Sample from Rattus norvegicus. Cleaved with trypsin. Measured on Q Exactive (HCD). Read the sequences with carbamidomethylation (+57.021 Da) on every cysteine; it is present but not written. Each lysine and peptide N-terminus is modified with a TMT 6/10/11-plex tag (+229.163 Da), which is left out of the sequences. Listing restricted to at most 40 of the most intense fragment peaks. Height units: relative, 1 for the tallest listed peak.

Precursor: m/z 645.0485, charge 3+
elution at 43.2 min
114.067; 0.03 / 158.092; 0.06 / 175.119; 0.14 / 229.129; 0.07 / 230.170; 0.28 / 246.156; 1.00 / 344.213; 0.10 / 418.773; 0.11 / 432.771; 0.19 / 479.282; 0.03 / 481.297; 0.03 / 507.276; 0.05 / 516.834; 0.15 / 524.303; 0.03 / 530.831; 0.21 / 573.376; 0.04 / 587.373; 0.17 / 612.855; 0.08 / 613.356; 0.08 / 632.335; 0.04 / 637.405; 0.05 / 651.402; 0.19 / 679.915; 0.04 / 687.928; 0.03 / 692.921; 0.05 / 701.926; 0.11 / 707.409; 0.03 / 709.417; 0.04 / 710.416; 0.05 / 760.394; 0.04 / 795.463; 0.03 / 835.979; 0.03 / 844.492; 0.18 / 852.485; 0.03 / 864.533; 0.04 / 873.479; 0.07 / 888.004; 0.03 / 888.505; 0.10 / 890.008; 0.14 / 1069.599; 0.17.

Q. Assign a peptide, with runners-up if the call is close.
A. NYKPVLQTIGDAR
Certainty: 99%

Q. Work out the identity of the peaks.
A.
- 175.12: y1
- 246.16: y2
- 632.34: y6
- 760.39: y7
- 873.48: y8
- 1069.60: y10
- 795.46: y12++
- 344.21: b1
- 507.28: b2
- 864.53: b3
- 432.77: b3++
- 481.30: b4++
- 530.83: b5++
- 587.37: b6++
- 651.40: b7++
- 701.93: b8++
- 844.49: b11++
- 158.09: y1-NH3
- 229.13: y2-NH3
- 692.92: b8-H2O++
- 835.98: b11-NH3++
- 479.28: a2
- 230.17: tag ion

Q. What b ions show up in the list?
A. b1, b2, b3, b4, b5, b6, b7, b8 and b11.